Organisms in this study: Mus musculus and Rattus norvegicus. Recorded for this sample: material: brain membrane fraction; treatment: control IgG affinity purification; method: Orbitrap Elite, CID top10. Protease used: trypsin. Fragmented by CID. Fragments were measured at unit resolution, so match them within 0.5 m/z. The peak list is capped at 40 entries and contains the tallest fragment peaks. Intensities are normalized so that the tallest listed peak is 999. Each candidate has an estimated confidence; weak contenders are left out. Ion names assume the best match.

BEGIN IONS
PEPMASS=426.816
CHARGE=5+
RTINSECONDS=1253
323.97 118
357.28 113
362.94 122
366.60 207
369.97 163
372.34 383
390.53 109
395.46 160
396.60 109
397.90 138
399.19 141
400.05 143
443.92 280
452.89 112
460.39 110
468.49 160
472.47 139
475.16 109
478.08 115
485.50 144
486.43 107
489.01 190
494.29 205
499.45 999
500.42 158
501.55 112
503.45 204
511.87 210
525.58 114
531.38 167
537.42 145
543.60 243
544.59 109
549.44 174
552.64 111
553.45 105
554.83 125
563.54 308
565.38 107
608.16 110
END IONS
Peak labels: [(372.34, "y3"), (499.45, "y9²⁺"), (563.54, "y10²⁺"), (503.45, "b10²⁺")]
Assignment: AHHHGGYGSTQAEKPSLPQK (strong)
Molecular formula: C92H140N30O29
Explained intensity: 27%
Backbone bonds with an ion: 3 of 19
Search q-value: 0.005
Source protein: Rho GTPase-activating protein 32 (Arhgap32, Q811P8)
Measured neutral mass: 2129.044 Da
Order not shown by the fragments: A1-T10, A12-L17, P18-K20